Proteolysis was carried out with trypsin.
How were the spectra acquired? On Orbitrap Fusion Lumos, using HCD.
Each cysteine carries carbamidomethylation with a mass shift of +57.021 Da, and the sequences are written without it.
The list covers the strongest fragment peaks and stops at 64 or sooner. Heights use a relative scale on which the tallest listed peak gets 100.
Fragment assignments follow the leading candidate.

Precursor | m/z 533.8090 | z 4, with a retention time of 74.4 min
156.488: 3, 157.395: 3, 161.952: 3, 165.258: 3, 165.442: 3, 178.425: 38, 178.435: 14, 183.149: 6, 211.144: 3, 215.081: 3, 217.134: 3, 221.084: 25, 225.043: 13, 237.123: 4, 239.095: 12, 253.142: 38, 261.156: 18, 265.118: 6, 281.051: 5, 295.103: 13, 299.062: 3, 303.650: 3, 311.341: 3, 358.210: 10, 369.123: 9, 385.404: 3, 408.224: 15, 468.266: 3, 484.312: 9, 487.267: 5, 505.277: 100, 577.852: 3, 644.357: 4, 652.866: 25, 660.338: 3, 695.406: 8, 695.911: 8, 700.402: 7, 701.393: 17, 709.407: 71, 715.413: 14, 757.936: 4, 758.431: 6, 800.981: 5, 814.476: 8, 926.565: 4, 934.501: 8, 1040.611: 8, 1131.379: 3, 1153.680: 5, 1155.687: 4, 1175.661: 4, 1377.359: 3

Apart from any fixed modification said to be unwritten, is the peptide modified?
Negative.

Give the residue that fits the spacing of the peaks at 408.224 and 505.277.
Measured gap 97.053 versus residue mass 97.053: a match to proline (P).

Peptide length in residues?
19 residues long.

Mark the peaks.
{"183.149": "internal-IP-CO", "211.144": "internal-IP", "237.123": "a(2)", "253.142": "y(5) 2+", "261.156": "y(3)", "265.118": "b(2)", "358.210": "y(7) 2+", "408.224": "y(4)", "484.312": "internal-LKIE", "505.277": "y(5)", "644.357": "b(11)-NH3 2+", "652.866": "b(11) 2+", "700.402": "b(12)-H2O 2+", "709.407": "b(12) 2+", "715.413": "y(7)", "757.936": "b(13) 2+", "758.431": "b(13) 2+ M+1", "814.476": "b(14) 2+", "934.501": "b(8)"}

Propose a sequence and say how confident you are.
YTLNKNSLKIEIPLPFGGK, 99%

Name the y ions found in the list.
y3, y4, y5 and y7.

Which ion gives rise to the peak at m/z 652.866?
m/z 652.866 is due to b(11) 2+, that is, the first 11 residues (YTLNKNSLKIE), charge 2+.

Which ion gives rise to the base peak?
m/z 505.277 corresponds to y(5), i.e. the last 5 residues (PFGGK), charge 1+.